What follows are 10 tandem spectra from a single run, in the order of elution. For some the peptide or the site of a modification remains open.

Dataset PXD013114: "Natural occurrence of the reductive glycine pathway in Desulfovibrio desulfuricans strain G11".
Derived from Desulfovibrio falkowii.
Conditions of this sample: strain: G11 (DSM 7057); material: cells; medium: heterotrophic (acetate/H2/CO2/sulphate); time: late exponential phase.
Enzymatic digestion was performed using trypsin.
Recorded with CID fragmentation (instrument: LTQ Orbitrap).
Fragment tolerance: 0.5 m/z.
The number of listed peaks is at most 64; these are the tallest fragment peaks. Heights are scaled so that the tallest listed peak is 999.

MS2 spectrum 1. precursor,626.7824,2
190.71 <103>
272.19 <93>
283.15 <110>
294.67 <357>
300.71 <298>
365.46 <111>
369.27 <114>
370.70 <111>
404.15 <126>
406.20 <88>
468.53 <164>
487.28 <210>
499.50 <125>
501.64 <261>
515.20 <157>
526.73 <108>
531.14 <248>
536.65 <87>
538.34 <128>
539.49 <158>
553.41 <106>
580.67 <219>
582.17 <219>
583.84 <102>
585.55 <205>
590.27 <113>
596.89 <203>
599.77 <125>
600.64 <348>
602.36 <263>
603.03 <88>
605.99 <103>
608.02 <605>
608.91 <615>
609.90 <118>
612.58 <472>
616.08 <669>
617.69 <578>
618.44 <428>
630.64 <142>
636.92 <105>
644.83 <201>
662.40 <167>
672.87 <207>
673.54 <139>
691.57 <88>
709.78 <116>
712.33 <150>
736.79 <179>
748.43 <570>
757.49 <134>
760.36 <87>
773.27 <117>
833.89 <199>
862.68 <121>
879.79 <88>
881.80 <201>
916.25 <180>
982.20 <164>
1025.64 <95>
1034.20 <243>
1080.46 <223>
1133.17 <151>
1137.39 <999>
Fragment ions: none
Ranked matches: no confident match

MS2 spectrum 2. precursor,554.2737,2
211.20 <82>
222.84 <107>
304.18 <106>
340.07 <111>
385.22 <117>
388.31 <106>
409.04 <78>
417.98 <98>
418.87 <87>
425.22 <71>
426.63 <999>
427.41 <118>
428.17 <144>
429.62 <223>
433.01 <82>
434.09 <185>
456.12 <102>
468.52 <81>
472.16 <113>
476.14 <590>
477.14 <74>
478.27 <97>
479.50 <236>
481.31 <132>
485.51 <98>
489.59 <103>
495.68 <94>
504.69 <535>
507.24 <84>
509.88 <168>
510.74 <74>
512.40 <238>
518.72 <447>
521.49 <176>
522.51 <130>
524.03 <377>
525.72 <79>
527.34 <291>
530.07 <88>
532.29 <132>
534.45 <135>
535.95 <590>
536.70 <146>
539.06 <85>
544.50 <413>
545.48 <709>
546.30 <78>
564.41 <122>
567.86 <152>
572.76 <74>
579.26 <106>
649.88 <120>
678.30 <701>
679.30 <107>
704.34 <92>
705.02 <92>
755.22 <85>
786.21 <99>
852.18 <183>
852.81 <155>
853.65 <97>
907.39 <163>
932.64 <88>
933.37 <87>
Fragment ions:
ion	m/z
y4	564.41
y6	678.30
y7++	426.63
y8++	476.14
y9++	504.69
b6	544.50
b9	933.37
precursor-H2O++	545.48
y6 iso1	679.30
Ranked matches:
* VGVC(+71.04)GGSC(+71.04)KR (prob. 0.90)
Elemental formula: C43H78N16O14S2 | Cleavages seen: 6 of 9 | Residues the ladder does not order: S7-K9

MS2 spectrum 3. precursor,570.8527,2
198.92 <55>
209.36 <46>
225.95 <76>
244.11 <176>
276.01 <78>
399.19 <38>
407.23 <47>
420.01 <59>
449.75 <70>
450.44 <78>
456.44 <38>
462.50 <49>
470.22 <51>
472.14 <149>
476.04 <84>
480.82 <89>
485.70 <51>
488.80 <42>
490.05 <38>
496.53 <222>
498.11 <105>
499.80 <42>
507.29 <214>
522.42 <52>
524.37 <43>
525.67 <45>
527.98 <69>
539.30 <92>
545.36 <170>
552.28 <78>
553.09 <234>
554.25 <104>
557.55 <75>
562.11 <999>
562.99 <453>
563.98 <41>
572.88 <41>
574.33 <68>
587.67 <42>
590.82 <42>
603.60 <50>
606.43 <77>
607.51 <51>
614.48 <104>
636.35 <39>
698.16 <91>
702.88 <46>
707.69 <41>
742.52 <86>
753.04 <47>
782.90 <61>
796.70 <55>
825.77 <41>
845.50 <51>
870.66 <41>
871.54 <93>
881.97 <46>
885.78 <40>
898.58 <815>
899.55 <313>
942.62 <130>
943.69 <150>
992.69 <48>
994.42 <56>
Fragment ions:
ion	m/z
y5	614.48
y6	742.52
y7	871.54
y8	942.62
y8++	472.14
b4	399.19
b9++	498.11
b6-H2O	606.43
precursor-H2O++	562.11
Ranked matches:
* VVAEKPELKK (prob. 0.75)

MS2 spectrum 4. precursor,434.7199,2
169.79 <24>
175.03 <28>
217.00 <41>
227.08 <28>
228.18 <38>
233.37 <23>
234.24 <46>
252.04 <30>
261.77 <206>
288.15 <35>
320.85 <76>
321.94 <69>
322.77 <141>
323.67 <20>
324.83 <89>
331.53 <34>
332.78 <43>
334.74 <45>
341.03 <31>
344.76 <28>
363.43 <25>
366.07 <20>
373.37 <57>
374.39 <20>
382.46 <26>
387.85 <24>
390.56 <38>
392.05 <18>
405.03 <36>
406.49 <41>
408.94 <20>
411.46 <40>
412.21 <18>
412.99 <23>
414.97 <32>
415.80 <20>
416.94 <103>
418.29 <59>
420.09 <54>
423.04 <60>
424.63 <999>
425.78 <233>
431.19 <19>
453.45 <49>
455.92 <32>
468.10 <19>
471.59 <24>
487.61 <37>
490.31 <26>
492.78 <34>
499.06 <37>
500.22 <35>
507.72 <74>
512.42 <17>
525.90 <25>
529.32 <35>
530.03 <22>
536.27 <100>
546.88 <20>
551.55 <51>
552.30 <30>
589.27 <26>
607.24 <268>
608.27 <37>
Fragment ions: none
Ranked matches: no peptide assigned

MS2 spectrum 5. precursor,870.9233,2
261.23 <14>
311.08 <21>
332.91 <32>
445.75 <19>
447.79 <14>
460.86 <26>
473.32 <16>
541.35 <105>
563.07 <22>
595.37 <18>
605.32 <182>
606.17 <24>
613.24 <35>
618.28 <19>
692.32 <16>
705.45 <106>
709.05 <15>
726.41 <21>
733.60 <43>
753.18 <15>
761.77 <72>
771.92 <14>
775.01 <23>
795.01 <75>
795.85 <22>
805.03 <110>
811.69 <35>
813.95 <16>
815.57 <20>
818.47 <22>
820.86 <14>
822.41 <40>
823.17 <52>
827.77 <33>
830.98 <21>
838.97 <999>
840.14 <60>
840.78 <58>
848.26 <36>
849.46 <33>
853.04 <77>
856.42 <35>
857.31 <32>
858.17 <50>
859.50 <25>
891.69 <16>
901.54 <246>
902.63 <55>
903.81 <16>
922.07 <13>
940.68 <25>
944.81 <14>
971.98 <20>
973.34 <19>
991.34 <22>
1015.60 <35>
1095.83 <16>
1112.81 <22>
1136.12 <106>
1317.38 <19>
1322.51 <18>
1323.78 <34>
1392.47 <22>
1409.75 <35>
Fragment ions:
ion	m/z
y5	605.32
y6	733.60
y8	901.54
y9	1015.60
y13	1409.75
y13++	705.45
b7	726.41
b8-H2O	822.41
y5 iso1	606.17
y8 iso1	902.63
Ranked matches:
* AFISSGYNPAKPM(+15.99)EGR (prob. 0.98)
Elemental formula: C76H117N21O24S | Cleavages seen: 5 of 15 | Residues the ladder does not order: A1-I3, S4-Y7, P9-A10, P12-R16

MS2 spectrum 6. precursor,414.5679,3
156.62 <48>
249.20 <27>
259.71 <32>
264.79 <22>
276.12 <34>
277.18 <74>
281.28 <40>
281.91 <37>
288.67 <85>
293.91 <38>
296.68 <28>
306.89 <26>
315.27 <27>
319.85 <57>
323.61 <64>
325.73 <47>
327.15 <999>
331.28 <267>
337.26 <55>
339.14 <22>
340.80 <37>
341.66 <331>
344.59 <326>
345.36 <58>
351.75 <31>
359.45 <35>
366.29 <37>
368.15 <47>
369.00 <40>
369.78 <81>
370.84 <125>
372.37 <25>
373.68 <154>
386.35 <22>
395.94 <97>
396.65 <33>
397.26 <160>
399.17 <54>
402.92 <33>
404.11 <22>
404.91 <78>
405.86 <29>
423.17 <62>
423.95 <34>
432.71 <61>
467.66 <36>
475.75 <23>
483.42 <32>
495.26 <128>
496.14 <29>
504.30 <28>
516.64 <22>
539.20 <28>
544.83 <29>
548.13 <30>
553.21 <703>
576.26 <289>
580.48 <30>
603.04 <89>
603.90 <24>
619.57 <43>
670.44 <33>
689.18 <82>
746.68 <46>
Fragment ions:
ion	m/z
y3	397.26
y5	553.21
b5	576.26
b5++	288.67
b6	689.18
Ranked matches:
* VHIEPLGVYSK (prob. 0.95)
Elemental formula: C58H92N14O16 | Cleavages seen: 3 of 10 | Residues the ladder does not order: V1-P5, G7-V8, Y9-K11

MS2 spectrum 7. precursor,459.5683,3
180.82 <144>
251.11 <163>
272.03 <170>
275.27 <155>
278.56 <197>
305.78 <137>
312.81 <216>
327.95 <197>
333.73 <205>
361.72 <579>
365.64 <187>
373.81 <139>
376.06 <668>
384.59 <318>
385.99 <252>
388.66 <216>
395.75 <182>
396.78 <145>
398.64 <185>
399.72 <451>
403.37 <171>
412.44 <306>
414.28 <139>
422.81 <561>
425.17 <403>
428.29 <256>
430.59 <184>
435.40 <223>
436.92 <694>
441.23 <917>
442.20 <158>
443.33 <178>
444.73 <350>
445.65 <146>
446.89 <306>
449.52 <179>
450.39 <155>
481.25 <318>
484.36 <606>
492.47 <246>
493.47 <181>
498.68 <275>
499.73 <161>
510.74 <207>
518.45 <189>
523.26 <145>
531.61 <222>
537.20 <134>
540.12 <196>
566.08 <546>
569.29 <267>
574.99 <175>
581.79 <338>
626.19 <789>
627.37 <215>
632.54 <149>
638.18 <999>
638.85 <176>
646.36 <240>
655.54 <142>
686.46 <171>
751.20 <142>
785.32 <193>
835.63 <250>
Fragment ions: none
Ranked matches: no peptide assigned

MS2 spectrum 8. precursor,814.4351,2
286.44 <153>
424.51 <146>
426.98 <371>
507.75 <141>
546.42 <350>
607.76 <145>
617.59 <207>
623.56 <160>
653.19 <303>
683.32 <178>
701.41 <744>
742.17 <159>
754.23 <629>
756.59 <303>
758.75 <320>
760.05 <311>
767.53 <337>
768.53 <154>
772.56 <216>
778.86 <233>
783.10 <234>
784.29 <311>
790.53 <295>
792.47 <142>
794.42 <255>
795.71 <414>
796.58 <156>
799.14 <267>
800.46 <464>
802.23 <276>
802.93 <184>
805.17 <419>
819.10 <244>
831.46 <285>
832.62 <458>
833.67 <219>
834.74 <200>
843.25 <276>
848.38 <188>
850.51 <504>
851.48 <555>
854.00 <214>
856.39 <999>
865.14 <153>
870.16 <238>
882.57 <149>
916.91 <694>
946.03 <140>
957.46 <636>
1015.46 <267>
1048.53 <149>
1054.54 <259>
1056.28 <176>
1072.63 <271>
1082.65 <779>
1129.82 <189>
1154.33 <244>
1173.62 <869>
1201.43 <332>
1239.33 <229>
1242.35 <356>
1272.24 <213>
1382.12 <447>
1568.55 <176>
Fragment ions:
ion	m/z
y4	546.42
y5	617.59
y8	856.39
y9	957.46
y10	1072.63
y11	1173.62
y13++	701.41
b7	772.56
b11	1082.65
b8-H2O	851.48
y10-H2O or a11	1054.54
precursor-H2O++	805.17
Ranked matches:
* LLEVTDTPAAAYHVK (prob. 0.99)
Elemental formula: C74H118N18O23 | Cleavages seen: 7 of 14 | Residues the ladder does not order: E3-V4, P8-A10, Y12-K15

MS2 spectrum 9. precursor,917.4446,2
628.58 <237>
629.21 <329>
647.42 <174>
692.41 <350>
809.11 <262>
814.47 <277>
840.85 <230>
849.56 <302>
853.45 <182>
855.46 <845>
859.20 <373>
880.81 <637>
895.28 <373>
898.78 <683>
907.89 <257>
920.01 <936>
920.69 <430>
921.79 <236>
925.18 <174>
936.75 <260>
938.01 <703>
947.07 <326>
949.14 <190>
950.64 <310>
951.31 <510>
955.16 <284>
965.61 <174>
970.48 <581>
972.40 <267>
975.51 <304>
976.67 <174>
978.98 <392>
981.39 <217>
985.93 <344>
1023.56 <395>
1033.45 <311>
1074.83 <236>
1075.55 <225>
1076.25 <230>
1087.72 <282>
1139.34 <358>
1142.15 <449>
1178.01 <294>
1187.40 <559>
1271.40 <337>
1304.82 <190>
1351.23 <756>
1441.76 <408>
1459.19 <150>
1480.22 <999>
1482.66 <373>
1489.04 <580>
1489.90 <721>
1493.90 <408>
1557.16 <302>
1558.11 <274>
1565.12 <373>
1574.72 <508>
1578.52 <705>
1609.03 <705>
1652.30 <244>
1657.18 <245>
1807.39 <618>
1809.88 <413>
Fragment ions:
ion	m/z
y9	975.51
y11	1187.40
b6	647.42
b6-H2O	629.21
y9 iso1	976.67
Ranked matches:
* EGSEMLIVSDDPSVVEK (prob. 0.35)

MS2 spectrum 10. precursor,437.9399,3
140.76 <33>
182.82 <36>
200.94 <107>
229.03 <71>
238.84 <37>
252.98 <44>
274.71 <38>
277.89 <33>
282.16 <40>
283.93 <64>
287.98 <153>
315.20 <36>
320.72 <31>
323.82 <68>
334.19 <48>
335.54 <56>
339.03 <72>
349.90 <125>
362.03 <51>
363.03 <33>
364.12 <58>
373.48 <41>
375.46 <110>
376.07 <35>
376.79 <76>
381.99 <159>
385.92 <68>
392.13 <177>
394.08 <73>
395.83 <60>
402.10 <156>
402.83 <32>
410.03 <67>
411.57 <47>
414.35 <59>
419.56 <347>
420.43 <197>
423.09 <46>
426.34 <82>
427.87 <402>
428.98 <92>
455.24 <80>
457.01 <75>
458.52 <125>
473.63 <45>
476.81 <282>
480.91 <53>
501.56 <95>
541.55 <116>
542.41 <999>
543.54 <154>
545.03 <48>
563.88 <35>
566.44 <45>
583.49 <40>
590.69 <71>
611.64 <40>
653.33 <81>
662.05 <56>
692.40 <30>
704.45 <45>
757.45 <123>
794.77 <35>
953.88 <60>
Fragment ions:
ion	m/z
y5	541.55
y9++	476.81
y10++	542.41
b2	229.03
b11++	583.49
b4-H2O	455.24
a2 or y2-NH3	200.94
y4-H2O or b8-NH3++	426.34
Ranked matches:
* DIMLVAKPLLAK (prob. 0.55)